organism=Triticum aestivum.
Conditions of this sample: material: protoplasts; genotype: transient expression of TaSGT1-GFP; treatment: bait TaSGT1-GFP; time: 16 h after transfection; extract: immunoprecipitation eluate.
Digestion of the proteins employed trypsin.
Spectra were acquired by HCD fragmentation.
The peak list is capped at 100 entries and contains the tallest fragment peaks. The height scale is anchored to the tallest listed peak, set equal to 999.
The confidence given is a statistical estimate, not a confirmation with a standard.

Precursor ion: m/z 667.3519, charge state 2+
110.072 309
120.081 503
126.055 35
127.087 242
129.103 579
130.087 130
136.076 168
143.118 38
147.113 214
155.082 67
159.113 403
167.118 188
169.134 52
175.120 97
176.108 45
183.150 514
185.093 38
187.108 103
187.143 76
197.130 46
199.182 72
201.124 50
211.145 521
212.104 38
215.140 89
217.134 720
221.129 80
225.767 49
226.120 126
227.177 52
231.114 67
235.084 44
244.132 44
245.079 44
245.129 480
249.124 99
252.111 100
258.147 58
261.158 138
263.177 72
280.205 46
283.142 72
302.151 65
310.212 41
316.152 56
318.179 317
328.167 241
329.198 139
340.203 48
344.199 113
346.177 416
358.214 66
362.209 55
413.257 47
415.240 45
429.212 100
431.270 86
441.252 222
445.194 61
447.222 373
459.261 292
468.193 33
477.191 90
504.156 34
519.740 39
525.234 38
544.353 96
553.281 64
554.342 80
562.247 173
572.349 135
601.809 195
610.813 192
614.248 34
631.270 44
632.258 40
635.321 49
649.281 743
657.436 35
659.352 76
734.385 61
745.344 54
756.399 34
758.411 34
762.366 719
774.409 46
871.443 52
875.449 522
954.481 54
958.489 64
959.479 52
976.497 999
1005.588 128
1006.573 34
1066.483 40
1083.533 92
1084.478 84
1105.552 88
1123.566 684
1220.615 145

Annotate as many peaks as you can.
y1 +K at 147.113, y2 +N at 261.158, y3 +G at 318.179, y4 +E at 447.222, y5 +D at 562.247, y6 +S at 649.281, y7 +L at 762.366, y8 +L at 875.449, y9 +T at 976.497, y10 +F at 1123.566, y11 +P at 1220.615, y11²⁺ at 610.813, b2 +LP at 211.145, b3 +F at 358.214, b4 +T at 459.261, b5 +L at 572.349, y1-H2O at 129.103, y1-NH3 at 130.087, y2-NH3 at 244.132, y4-H2O at 429.212, y6-H2O at 631.270, y6-NH3 at 632.258, y7-NH3 at 745.344, y9-H2O at 958.489, y9-NH3 at 959.479, y10-H2O at 1105.552, y10-H2O²⁺ at 553.281, y11-H2O²⁺ at 601.809, b3-H2O at 340.203, b4-H2O at 441.252, a2 at 183.150, a4 at 431.270, a5 at 544.353, internal-TL-CO at 187.143, internal-TL-H2O at 197.130, internal-LL-CO at 199.182, internal-LS at 201.124, internal-TL at 215.140, internal-PF-CO at 217.134, internal-FT-CO at 221.129, internal-LL at 227.177, internal-FT-H2O at 231.114, internal-DE at 245.079, internal-PF at 245.129, internal-FT at 249.124, internal-LSD at 316.152, internal-PFT-H2O at 328.167, internal-FTL-H2O at 344.199, internal-PFT at 346.177, internal-FTL at 362.209, internal-LSDE at 445.194, imm F at 120.081

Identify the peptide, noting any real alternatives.
LPFTLLSDEGNK
Assignment confidence: 0.99

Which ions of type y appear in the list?
y1, y2, y3, y4, y5, y6, y7, y8, y9, y10 and y11.